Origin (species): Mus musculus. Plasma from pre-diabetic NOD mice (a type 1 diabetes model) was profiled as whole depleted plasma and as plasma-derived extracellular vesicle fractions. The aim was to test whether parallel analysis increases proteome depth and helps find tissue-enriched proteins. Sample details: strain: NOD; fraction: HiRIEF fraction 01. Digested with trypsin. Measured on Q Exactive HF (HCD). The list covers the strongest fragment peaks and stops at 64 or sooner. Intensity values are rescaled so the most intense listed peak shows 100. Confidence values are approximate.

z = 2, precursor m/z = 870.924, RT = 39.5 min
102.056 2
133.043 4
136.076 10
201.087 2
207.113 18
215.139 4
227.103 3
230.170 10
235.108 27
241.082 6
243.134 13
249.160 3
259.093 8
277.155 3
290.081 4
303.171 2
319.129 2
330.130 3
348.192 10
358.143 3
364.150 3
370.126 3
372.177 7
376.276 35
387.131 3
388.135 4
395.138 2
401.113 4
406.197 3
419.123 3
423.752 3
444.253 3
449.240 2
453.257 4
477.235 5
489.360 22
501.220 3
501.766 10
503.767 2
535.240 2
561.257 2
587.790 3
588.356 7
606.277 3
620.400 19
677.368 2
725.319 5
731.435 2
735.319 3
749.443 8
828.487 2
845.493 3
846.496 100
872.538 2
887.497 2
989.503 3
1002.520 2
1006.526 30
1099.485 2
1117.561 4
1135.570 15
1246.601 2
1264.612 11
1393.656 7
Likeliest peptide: AYLEEEC[Carbamidomethyl]PEMLK[TMT6plex] (confidence 99%)
Modifications: carbamidomethylation on C7 and a TMT 6/10/11-plex tag on K12
Calculated monoisotopic mass: 1739.8313 Da
Matched intensity: 87%
Cleavages seen: 10 of 11
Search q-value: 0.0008
Protein match: Zinc-alpha-2-glycoprotein (Azgp1, Q64726)
Position in protein: 175-186
Measured neutral mass: 1739.833 Da
Order not shown by the fragments: A1-Y2
Annotation:
102.056 2 Imm-E
133.043 4 Imm-C(cam)
136.076 10 Imm-Y
201.087 2 unassigned
207.113 18 a2
215.139 4 internal LE-CO
227.103 3 internal PE
230.170 10 cleaved tag
235.108 27 b2
241.082 6 internal EE-H2O
243.134 13 internal LE
249.160 3 internal YL-CO
259.093 8 internal EE
277.155 3 internal YL
290.081 4 internal EC[Carbamidomethyl]
303.171 2 unassigned
319.129 2 unassigned
330.130 3 unassigned
348.192 10 b3
358.143 3 internal PEM
364.150 3 unassigned
370.126 3 internal EEE-H2O
372.177 7 internal LEE
376.276 35 y1
387.131 3 internal EC[Carbamidomethyl]P
388.135 4 internal EEE
395.138 2 unassigned
401.113 4 internal EEC[Carbamidomethyl]-H2O
406.197 3 internal YLE
419.123 3 internal EEC[Carbamidomethyl]
423.752 3 unassigned
444.253 3 unassigned
449.240 2 a4
453.257 4 unassigned
477.235 5 b4
489.360 22 y2
501.220 3 internal LEEE
501.766 10 unassigned
503.767 2 y6++
535.240 2 internal YLEE
561.257 2 unassigned
587.790 3 unassigned
588.356 7 unassigned
606.277 3 b5
620.400 19 y3
677.368 2 unassigned
725.319 5 unassigned
731.435 2 y4-H2O
735.319 3 b6
749.443 8 y4
828.487 2 y5-H2O
845.493 3 unassigned
846.496 100 y5
872.538 2 unassigned
887.497 2 unassigned
989.503 3 y6-NH3
1002.520 2 unassigned
1006.526 30 y6
1099.485 2 unassigned
1117.561 4 y7-H2O
1135.570 15 y7
1246.601 2 y8-H2O
1264.612 11 y8
1393.656 7 y9